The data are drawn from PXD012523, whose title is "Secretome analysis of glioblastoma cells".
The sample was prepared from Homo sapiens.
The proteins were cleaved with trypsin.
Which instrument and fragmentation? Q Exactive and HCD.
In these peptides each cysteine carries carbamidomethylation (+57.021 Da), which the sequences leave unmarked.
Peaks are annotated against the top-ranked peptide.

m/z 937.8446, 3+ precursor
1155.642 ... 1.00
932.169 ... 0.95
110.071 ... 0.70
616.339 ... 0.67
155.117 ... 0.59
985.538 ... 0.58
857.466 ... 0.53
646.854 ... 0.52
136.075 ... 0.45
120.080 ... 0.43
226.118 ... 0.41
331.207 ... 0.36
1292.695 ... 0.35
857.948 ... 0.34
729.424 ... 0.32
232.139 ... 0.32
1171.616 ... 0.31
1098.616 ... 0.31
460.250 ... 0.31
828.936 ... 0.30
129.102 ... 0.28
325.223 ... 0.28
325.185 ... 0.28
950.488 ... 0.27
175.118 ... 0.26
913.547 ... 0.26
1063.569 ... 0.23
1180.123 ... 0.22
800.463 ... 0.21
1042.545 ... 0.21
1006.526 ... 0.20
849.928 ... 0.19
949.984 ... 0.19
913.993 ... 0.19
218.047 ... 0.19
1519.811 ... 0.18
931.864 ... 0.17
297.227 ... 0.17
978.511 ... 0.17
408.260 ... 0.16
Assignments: 110.071 imm H, 120.080 imm F, 136.075 imm Y, 155.117 b1, 175.118 y1, 232.139 y2, 297.227 a3, 325.223 b3, 331.207 y3, 460.250 y4, 616.339 y6, 646.854 y12^2, 729.424 y7, 800.463 b7, 828.936 b14^2, 849.928 y15^2, 913.547 b8, 913.993 b16^2, 932.169 precursor-NH3^3, 949.984 y17^2, 950.488 y17^2+i, 985.538 y9, 1006.526 y18^2, 1098.616 y10, 1155.642 y11, 1171.616 y21-NH3^2, 1180.123 y21^2, 1292.695 y12, 1519.811 b13
Top candidate: (+26.02)-KGIQSFLLSIYNEHGIQQIGVEVGR (confidence 80%)
Observed mass: 2810.512 Da